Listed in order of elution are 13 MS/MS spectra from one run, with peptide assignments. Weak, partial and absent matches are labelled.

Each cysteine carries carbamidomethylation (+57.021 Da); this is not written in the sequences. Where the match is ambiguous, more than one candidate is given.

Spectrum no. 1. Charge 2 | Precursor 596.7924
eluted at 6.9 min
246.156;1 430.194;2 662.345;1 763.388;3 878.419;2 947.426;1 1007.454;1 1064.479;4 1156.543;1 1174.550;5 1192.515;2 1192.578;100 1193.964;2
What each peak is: 246.156: y2 +AR, 662.345: y6, 763.388: y7 +T, 878.419: y8 +D, 1007.454: y9 +E, 1064.479: y10 +G, 430.194: b4, 947.426: b9, 1192.578: precursor
Potential peptides:
- KGEDTSSIEAR [0.90]
Chemical formula: C47H81N15O21 | Theoretical neutral mass: 1191.5731 Da | Mass error: -2.4 ppm | Explained intensity: 92% | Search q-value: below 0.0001

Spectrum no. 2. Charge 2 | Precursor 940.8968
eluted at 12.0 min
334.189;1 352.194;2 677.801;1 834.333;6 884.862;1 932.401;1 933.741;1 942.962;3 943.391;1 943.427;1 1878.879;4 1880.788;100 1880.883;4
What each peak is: 352.194: b3 +LTH, 334.189: b3-H2O, 932.401: precursor-NH3++, 1880.788: precursor
Potential peptides:
- LTHPDAFEEDDDSYAR [0.60]

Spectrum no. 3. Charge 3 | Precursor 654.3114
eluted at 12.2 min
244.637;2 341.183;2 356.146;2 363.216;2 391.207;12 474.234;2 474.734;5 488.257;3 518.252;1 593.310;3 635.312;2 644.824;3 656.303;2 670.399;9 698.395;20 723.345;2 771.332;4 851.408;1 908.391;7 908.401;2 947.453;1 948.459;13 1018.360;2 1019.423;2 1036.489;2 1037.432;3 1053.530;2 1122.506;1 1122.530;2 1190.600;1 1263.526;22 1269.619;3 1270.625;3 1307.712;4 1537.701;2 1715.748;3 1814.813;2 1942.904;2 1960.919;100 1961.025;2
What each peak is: 656.303: y5, 771.332: y6 +D, 908.391: y7 +H, 1037.432: y8 +E, 1263.526: y10 +PE, 391.207: b3 +RYA, 488.257: b4 +P, 244.637: b4++, 698.395: b6 +PI, 1053.530: b9 +PEE, 1190.600: b10 +H, 1715.748: b14, 1814.813: b15 +V, 1019.423: y8-H2O, 1537.701: b13-H2O, 363.216: a3, 670.399: a6, 1960.919: precursor, 356.146: internal PEE
Potential peptides:
- RYAPPIPEEHDSYCVK [0.99]
Chemical formula: C87H129N23O27S | Theoretical neutral mass: 1959.9149 Da | Mass error: -1.3 ppm | Explained intensity: 78% | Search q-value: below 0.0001

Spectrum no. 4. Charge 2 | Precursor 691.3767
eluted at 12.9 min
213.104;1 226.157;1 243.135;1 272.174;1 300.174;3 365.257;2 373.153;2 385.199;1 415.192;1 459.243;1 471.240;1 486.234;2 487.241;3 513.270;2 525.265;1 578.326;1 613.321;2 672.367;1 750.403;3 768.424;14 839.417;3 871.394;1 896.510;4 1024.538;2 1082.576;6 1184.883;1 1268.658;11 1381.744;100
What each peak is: 768.424: y7, 896.510: y8 +K, 1082.576: y10 +GE, 1268.658: y11 +W, 300.174: b2 +LW, 486.234: b4 +GE, 1024.538: b9, 750.403: y7-H2O, 272.174: a2, 1381.744: precursor, 525.265: internal PAIEN
Potential peptides:
- LWGEKPAIENPK [0.90]
Chemical formula: C64H100N16O18 | Theoretical neutral mass: 1380.7402 Da | Mass error: -0.9 ppm | Explained intensity: 85% | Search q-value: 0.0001

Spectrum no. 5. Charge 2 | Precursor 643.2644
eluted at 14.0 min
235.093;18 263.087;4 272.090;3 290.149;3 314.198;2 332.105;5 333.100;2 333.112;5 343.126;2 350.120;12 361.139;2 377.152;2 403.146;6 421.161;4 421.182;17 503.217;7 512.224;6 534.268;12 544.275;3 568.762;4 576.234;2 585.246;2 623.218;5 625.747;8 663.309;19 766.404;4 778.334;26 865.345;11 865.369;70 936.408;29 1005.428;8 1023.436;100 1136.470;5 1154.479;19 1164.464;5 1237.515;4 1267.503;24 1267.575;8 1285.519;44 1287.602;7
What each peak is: 290.149: y2 +DR, 421.182: y3 +M, 534.268: y4 +L, 663.309: y5 +E, 778.334: y6 +D, 865.369: y7 +S, 936.408: y8 +A, 1023.436: y9 +S, 512.224: y9++, 1154.479: y10 +M, 263.087: b2 +MM, 350.120: b3 +S, 421.161: b4 +A, 623.218: b6 +SD, 865.345: b8 +EL, 1005.428: y9-H2O, 503.217: y9-H2O++, 1136.470: y10-H2O, 332.105: b3-H2O, 403.146: b4-H2O, 235.093: a2, 1285.519: precursor
Potential peptides:
- MMSASDELMDR [0.99]
Chemical formula: C49H84N14O20S3 | Theoretical neutral mass: 1284.5148 Da | Mass error: -0.5 ppm | Explained intensity: 83% | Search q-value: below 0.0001

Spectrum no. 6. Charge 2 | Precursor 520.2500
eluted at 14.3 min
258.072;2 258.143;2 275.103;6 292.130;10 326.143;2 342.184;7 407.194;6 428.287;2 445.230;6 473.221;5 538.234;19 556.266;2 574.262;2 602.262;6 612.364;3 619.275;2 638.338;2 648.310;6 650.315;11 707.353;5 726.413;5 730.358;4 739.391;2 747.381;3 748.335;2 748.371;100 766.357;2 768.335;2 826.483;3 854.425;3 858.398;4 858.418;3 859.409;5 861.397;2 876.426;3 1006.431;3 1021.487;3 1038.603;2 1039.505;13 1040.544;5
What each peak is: 407.194: y3 +MEK, 538.234: y4 +M, 748.371: y6 +PL, 876.426: y7 +Q, 292.130: b2 +YQ, 258.143: y2-H2O, 730.358: y6-H2O, 858.418: y7-H2O, 859.409: y7-NH3, 275.103: b2-NH3, 342.184: internal PLM, 473.221: internal PLMM, 602.262: internal PLMME
Potential peptides:
- YQPLMMEK [0.99]
Chemical formula: C46H74N10O13S2 | Theoretical neutral mass: 1038.4878 Da | Mass error: -2.3 ppm | Explained intensity: 64% | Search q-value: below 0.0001

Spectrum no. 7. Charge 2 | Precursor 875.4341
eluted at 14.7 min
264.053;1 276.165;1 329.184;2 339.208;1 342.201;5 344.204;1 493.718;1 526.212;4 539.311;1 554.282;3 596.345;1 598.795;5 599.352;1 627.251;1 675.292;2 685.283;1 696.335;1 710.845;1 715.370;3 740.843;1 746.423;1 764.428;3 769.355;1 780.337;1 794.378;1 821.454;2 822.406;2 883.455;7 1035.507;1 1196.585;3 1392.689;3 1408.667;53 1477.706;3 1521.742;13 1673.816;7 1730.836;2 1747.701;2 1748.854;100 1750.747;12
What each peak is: 276.165: y2 +TR, 715.370: y6, 883.455: y8 +PA, 1196.585: y11 +PDT, 598.795: y11++, 1408.667: y13 +PD, 1521.742: y14 +L, 342.201: b3 +EVL, 554.282: b5 +PD, 1035.507: b10, 526.212: internal PDPDT
Potential peptides:
- EVLPDPDTPAPDQVTR [0.90]
Chemical formula: C75H120N20O28 | Theoretical neutral mass: 1748.8581 Da | Mass error: -2.5 ppm | Explained intensity: 38% | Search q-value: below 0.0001

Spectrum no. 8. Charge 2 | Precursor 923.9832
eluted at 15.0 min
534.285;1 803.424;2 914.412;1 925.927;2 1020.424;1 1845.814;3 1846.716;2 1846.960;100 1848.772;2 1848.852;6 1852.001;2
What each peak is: 534.285: y5, 1846.960: precursor
Potential peptides:
- LEAENRPLNYLTGQTK [0.60]

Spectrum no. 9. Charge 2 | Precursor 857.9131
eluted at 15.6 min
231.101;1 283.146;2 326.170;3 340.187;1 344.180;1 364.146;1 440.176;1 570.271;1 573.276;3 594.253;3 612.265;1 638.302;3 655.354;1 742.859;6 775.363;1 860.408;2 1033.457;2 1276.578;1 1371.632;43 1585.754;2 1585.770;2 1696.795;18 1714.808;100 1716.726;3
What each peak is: 638.302: y5, 775.363: y6 +H, 573.276: y9++ +LEQ, 1371.632: y11 +PE, 742.859: y12++ +L, 1585.770: y13 +T, 231.101: b2 +ET, 344.180: b3 +L, 570.271: b5 +PE, 326.170: b3-H2O, 1714.808: precursor, 340.187: internal LPE
Potential peptides:
- ETLPELEQHCSMLK [0.90]
Chemical formula: C72H119N19O25S2 | Theoretical neutral mass: 1713.8066 Da | Mass error: +2.9 ppm | Explained intensity: 81% | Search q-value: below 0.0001

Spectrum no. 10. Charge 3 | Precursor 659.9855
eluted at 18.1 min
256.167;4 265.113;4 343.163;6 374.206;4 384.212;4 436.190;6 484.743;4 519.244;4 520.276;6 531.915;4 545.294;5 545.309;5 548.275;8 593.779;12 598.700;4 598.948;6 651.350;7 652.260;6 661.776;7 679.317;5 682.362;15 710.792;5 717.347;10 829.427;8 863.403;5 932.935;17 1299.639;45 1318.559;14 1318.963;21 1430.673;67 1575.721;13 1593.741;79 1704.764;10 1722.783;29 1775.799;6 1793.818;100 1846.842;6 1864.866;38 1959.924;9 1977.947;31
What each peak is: 545.309: y4, 682.362: y5 +H, 829.427: y6 +F, 593.779: y9++ +DNQ, 1299.639: y10 +L, 1430.673: y11 +M, 1593.741: y12 +Y, 1722.783: y13 +E, 1793.818: y14 +A, 1864.866: y15 +A, 932.935: y15++, 256.167: b3 +LAA, 548.275: b5 +EY, 679.317: b6 +M, 1575.721: y12-H2O, 1704.764: y13-H2O, 1775.799: y14-H2O, 1846.842: y15-H2O, 520.276: a5, 1977.947: precursor, 343.163: internal LDN
Potential peptides:
- LAAEYMLDNQFHEQLR [0.99]
Chemical formula: C87H132N24O27S | Theoretical neutral mass: 1976.9414 Da | Mass error: -3.4 ppm | Explained intensity: 80% | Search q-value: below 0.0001

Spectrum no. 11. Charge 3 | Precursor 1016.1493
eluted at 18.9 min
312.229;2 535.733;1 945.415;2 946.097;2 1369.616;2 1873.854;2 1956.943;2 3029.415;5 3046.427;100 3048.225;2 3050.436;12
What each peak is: 535.733: y9++, 1369.616: y12 +PTT, 1873.854: y17, 312.229: b3 +LVV, 3046.427: precursor
Potential peptides:
- LVVANATGCSSIYGGNLPTTPWSHDSEGR [0.60]

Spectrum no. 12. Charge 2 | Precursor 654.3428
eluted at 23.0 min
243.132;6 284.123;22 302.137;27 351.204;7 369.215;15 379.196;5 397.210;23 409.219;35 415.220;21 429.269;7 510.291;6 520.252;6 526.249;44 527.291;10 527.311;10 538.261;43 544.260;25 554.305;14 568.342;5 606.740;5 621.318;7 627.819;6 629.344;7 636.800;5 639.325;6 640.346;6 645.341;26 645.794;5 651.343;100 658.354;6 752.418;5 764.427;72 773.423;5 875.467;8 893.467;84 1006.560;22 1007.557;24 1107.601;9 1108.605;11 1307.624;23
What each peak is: 409.219: y3 +SFR, 538.261: y4 +E, 651.343: y5 +L, 764.427: y6 +L, 893.467: y7 +E, 1006.560: y8 +L, 1107.601: y9 +T, 554.305: y9++, 302.137: b3 +EAT, 415.220: b4 +L, 544.260: b5 +E, 520.252: y4-H2O, 875.467: y7-H2O, 284.123: b3-H2O, 397.210: b4-H2O, 526.249: b5-H2O, 639.325: b6-H2O, 752.418: b7-H2O, 645.341: precursor-H2O++, 243.132: internal LE, 1007.557: y8 M+1, 1108.605: y9 M+1
Potential peptides:
- EATLELLESFR [0.99]
Chemical formula: C58H94N14O20 | Theoretical neutral mass: 1306.6769 Da | Mass error: -4.5 ppm | Explained intensity: 82% | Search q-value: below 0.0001

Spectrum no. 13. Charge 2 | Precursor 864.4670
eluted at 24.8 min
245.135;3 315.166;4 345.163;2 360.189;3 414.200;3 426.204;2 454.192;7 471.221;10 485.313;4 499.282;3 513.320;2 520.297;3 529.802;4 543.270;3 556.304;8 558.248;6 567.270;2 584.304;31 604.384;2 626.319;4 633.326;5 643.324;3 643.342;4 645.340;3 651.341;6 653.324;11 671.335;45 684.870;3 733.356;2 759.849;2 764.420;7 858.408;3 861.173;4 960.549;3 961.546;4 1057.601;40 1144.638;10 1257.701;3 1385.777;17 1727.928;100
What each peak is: 651.341: y5, 764.420: y6 +I, 960.549: y8 +PV, 1057.601: y9 +P, 1144.638: y10 +S, 1257.701: y11 +L, 1385.777: y12 +Q, 471.221: b5, 584.304: b6 +L, 671.335: b7 +S, 633.326: y5-H2O, 520.297: y9-H2O++, 684.870: y12-NH3++, 454.192: b5-NH3, 567.270: b6-NH3, 653.324: b7-H2O, 556.304: a6, 643.342: a7, 1727.928: precursor, 414.200: internal DGIQ, 961.546: y8 M+1
Potential peptides:
- GDGIQLSPPVIFSLER [0.90]
Chemical formula: C78H126N20O24 | Theoretical neutral mass: 1726.9254 Da | Mass error: -3.4 ppm | Explained intensity: 84% | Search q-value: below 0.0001

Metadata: The specimen is from Akkermansia muciniphila ATCC BAA-835. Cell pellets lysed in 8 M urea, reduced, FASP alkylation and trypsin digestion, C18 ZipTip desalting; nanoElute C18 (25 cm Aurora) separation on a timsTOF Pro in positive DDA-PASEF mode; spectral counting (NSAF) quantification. The digest was prepared with trypsin. The experiment used timsTOF Pro as its mass spectrometer.